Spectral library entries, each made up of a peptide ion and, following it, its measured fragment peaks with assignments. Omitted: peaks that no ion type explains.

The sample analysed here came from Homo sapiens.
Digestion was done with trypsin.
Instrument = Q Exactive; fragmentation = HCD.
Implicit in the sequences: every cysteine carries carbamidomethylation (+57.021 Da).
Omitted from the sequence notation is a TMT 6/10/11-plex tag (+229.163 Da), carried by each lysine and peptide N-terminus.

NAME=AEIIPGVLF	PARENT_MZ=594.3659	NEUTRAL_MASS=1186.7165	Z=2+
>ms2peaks
120.081 24.6 = immonium F
155.082 25.2 = internal PG
166.086 12.3 = y_1
230.170 10.5 = tag ion
254.150 26.3 = internal PGV
279.170 11.5 = y_2
301.208 12.8 = b_1
367.235 3.4 = internal IPGV
402.255 3.3 = a_2
430.250 70.4 = b_2
515.340 15.8 = a_3
543.334 93.9 = b_3
628.423 13.3 = a_4
638.406 3.1 = b_4-18
656.418 100.0 = b_4
810.493 59.2 = b_6
881.564 5.1 = a_7
909.560 9.4 = b_7
Probability correct: 99%

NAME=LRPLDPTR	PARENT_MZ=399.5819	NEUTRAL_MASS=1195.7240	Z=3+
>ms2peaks
158.092 10.0 = y_1-17
171.113 4.1 = internal PT-28
175.119 45.7 = y_1
199.108 2.2 = internal PT
230.170 31.9 = tag ion
250.181 9.5 = b_2^2+
259.140 8.7 = y_2-17
276.167 5.4 = y_2
290.195 9.1 = b_3-17^2+
298.708 1.7 = b_3^2+
315.260 6.5 = a_1
326.171 5.9 = internal PLD
343.254 15.1 = b_1
355.209 9.7 = y_3-18
355.250 6.1 = b_4^2+
356.193 9.6 = y_3-17
373.219 100.0 = y_3
412.763 75.5 = b_5^2+
482.274 2.8 = internal RPLD
482.329 46.4 = b_2-17
488.245 6.8 = y_4
579.380 3.3 = b_3-17
601.330 1.6 = y_5
692.465 2.2 = b_4-17
698.383 7.9 = y_6
807.490 5.3 = b_5-17
Probability correct: 99%

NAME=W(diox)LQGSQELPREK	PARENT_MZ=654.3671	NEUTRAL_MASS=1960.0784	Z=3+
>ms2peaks
230.170 100.0 = tag ion
258.109 7.1 = internal QE
371.226 20.7 = y_4-17^2+
376.276 33.8 = y_1
379.740 17.9 = y_4^2+
420.246 16.3 = a_1
436.281 56.9 = y_5^2+
448.240 45.4 = b_1
487.309 6.9 = y_2-18
505.318 20.6 = y_2
533.328 14.1 = a_2
561.324 25.0 = b_2
636.859 15.3 = y_9^2+
644.394 10.7 = y_3-17
648.695 3.8 = p-17^3+
661.387 6.8 = a_3
689.383 32.8 = b_3
700.888 13.4 = y_10^2+
728.893 5.5 = b_10^2+
741.447 71.4 = y_4-17
746.403 22.4 = b_4
757.430 18.0 = y_11^2+
758.472 13.2 = y_4
805.441 6.8 = a_5
815.428 7.5 = b_5-18
833.436 21.4 = b_5
854.531 10.1 = y_5-17
933.504 3.8 = a_6
961.495 16.5 = b_6
1062.541 11.7 = a_7
1090.537 35.8 = b_7
1203.618 10.0 = b_8
1272.714 15.5 = y_9
Probability correct: 90%

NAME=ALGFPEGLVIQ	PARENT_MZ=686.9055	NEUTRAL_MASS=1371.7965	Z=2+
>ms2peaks
120.081 10.6 = immonium F
147.076 46.8 = y_1
185.165 7.3 = internal LV-28
213.159 2.8 = internal LV
227.102 12.3 = internal PE
230.170 31.1 = tag ion
243.133 2.4 = y_2-17
260.160 17.2 = y_2
284.124 16.3 = internal PEG
301.208 18.9 = b_1
414.293 16.9 = b_2
471.313 33.8 = b_3
590.386 30.9 = a_4
618.381 100.0 = b_4
844.475 10.6 = b_6
901.498 84.3 = b_7
986.586 24.0 = a_8
1014.581 30.3 = b_8
1085.657 2.4 = a_9
1113.651 3.0 = b_9
Probability correct: 99%